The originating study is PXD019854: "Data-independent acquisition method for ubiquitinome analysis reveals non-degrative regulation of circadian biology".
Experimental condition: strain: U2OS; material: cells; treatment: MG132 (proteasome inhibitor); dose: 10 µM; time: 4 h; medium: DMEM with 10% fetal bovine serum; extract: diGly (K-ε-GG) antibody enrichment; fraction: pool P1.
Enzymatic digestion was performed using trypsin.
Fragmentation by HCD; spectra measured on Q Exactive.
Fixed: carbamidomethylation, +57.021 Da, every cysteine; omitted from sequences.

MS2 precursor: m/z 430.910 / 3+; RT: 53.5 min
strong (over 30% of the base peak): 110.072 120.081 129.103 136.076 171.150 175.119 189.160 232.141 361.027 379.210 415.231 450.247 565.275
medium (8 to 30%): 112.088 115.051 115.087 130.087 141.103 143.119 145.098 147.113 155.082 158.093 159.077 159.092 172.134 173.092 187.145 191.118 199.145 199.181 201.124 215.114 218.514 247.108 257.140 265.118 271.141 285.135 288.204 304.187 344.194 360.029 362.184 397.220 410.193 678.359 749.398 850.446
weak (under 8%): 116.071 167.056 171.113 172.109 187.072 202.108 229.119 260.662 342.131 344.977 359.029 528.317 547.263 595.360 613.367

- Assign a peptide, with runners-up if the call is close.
  VVK[+114.0429]TALDAFGR 99%

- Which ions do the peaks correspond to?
  175.119: y1 | 232.141: y2 | 379.210: y3 | 450.247: y4 | 565.275: y5 | 678.359: y6 | 749.398: y7 | 850.446: y8 | 199.145: b2 | 613.367: b5 | 158.093: y1-NH3 | 215.114: y2-NH3 | 362.184: y3-NH3 | 547.263: y5-H2O | 595.360: b5-H2O | 171.150: a2 | 145.098: int. TA-CO | 155.082: int. TA-H2O | 159.077: int. DA-CO | 173.092: int. TA | 187.072: int. DA | 201.124: int. LD-CO | 229.119: int. LD | 344.194: int. K[+114.0429]T | 397.220: int. K[+114.0429]TA-H2O | 415.231: int. K[+114.0429]TA | 528.317: int. K[+114.0429]TAL | 112.088: Imm-R-NH3 | 120.081: Imm-F

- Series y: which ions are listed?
  y1, y2, y3, y4, y5, y6, y7 and y8.

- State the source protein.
  Peroxisomal multifunctional enzyme type 2 (HSD17B4, P51659), residues 82 to 92.